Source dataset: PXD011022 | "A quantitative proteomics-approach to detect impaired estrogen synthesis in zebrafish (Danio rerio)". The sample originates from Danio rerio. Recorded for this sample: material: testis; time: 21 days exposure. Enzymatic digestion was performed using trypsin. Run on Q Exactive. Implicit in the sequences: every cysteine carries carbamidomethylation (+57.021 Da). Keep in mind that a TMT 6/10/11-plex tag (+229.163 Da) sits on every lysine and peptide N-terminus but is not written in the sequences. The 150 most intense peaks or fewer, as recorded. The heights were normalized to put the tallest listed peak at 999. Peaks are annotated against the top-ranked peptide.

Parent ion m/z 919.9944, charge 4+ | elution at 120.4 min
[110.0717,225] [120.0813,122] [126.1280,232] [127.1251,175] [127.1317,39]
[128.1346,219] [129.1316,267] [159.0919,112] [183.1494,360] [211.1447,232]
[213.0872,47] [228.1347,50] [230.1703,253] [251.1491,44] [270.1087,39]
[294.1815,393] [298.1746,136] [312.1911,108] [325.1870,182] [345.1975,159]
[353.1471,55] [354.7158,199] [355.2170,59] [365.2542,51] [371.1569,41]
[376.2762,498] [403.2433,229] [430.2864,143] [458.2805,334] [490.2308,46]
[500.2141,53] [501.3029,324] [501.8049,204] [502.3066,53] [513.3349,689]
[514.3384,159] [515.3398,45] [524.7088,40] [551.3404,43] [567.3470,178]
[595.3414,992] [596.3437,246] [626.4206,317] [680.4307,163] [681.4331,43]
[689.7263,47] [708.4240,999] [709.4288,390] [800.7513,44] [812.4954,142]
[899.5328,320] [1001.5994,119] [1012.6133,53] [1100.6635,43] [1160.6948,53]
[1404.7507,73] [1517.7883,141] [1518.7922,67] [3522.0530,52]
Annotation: 376.2762 y1, 513.3349 y2, 626.4206 y3, 812.4954 y4, 899.5328 y5, 1012.6133 y6, 1517.7883 y10, 345.1975 b1, 458.2805 b2, 595.3414 b3, 298.1746 b3²⁺, 708.4240 b4, 354.7158 b4²⁺, 403.2433 b5²⁺, 1001.5994 b7-H2O, 501.3029 b7-H2O²⁺, 1100.6635 b8-H2O, 430.2864 a2, 567.3470 a3, 680.4307 a4, 183.1494 internal LP-CO, 211.1447 internal LP, 213.0872 internal PD, 228.1347 internal IN, 251.1491 internal IH, 270.1087 internal PDG, 294.1815 internal PIT-H2O, 312.1911 internal PIT, 325.1870 internal PIN, 371.1569 internal PDGT, 110.0717 immonium H, 120.0813 immonium F, 159.0919 immonium W, 230.1703 cleaved tag, 126.1280 reporter, 127.1251 reporter, 127.1317 reporter, 128.1346 reporter, 129.1316 reporter, 355.2170 b4²⁺+i, 501.8049 b7-H2O²⁺+i, 502.3066 b7-H2O²⁺+2i, 514.3384 y2+i, 515.3398 y2+2i, 596.3437 b3+i, 681.4331 a4+i, 709.4288 b4+i, 1518.7922 y10+i
Putative peptide: DIHLPITVPINPDGTFSINEDFLSWIHK, 90%
Mods: only the fixed ones
Formula: C166[13C]8H264N38[15N]2O47
Calculated monoisotopic mass: 3675.9707 Da
Intensity explained: 95%
Measured neutral mass: 3675.948 Da
Stretches of unproven order: I6-I18, N19-F22